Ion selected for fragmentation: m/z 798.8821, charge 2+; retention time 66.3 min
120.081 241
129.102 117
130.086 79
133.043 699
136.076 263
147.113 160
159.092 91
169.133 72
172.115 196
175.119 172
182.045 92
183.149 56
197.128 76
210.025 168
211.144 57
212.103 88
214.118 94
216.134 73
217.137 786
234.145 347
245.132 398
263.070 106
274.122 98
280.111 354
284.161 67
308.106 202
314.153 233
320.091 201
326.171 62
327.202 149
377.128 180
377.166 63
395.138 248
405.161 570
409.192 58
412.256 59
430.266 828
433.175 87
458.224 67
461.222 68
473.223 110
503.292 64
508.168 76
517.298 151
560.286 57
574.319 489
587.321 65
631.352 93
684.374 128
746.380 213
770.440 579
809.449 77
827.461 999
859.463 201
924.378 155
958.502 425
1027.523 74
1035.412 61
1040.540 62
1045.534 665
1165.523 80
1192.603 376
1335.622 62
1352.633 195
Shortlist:
* MLC[+57.0215]FSMGPVGSPVSK (confidence 0.99)
Mods: carbamidomethylation on C3 | Calculated monoisotopic mass: 1595.7510 Da | Intensity explained: 73% | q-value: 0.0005 | Species: Porites lobata | Observed mass: 1595.750 Da | Specificity: one end was not made by the enzyme | Residues the ladder does not order: M1-L2, P12-V13
Identified fragments:
120.081 241 F immonium
129.102 117 y1-H2O
130.086 79 y1-NH3
133.043 699 C(cam) immonium
136.076 263 ?
147.113 160 y1
159.092 91 ?
169.133 72 int(PV-CO)
172.115 196 ?
175.119 172 ?
182.045 92 ?
183.149 56 ?
197.128 76 int(PV)
210.025 168 ?
211.144 57 ?
212.103 88 ?
214.118 94 ?
216.134 73 y2-H2O
217.137 786 a2
234.145 347 y2
245.132 398 b2
263.070 106 ?
274.122 98 int(LC[+57.0215])
280.111 354 int(C[+57.0215]F-CO)
284.161 67 int(SPV)
308.106 202 int(C[+57.0215]F)
314.153 233 ?
320.091 201 ?
326.171 62 ?
327.202 149 ?
377.128 180 int(C[+57.0215]FS-H2O)
377.166 63 a3
395.138 248 int(C[+57.0215]FS)
405.161 570 b3
409.192 58 ?
412.256 59 y4-H2O
430.266 828 y4
433.175 87 ?
458.224 67 ?
461.222 68 ?
473.223 110 ?
503.292 64 ?
508.168 76 ?
517.298 151 y5
560.286 57 ?
574.319 489 y6
587.321 65 ?
631.352 93 ?
684.374 128 ?
746.380 213 ?
770.440 579 y8
809.449 77 y9-H2O
827.461 999 y9
859.463 201 ?
924.378 155 b8
958.502 425 y10
1027.523 74 y11-H2O
1035.412 61 ?
1040.540 62 ?
1045.534 665 y11
1165.523 80 ?
1192.603 376 y12
1335.622 62 ?
1352.633 195 y13

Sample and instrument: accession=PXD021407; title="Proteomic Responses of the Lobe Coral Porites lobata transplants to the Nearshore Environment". Derived from Porites lobata. The digesting enzyme was trypsin. Acquisition: HCD on Q Exactive.